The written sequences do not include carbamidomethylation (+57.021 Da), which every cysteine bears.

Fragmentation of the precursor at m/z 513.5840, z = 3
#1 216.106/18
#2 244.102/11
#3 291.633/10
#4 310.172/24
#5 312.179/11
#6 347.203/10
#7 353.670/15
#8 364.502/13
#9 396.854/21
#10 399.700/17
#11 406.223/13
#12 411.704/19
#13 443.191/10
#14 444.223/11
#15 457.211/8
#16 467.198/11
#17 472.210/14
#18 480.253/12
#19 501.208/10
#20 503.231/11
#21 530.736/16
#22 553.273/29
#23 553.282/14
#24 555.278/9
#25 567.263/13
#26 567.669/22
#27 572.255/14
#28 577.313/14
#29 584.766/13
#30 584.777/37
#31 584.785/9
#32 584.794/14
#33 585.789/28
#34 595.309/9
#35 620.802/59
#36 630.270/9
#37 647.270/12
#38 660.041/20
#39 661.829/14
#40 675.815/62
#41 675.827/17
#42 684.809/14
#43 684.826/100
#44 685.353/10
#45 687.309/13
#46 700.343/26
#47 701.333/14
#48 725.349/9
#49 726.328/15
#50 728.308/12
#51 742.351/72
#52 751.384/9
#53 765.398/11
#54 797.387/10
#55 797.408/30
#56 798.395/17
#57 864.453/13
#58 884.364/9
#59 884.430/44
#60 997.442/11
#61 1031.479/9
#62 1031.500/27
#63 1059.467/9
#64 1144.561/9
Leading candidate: GLEAHFSPFGWYK, high
Modifications: none
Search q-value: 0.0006
Precursor neutral mass: 1537.730 Da
Fragment assignments:
310.172 → y2+
553.273 → y4+
700.343 → y5+
797.408 → y6+
884.430 → y7+
1031.500 → y8+
584.785 → y9++
684.826 → y11++
742.351 → b7+
675.815 → y11-H2O++

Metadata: Sample from Candidatus Lokiarchaeum ossiferum. Sample details: material: formaldehyde-crosslinked cell lysate; treatment: anti-Lokiactin antibody pull-down; extract: immunoprecipitation, on-bead digest. The protein sample was treated with trypsin for digestion. Measurements were performed with timsTOF HT as the instrument.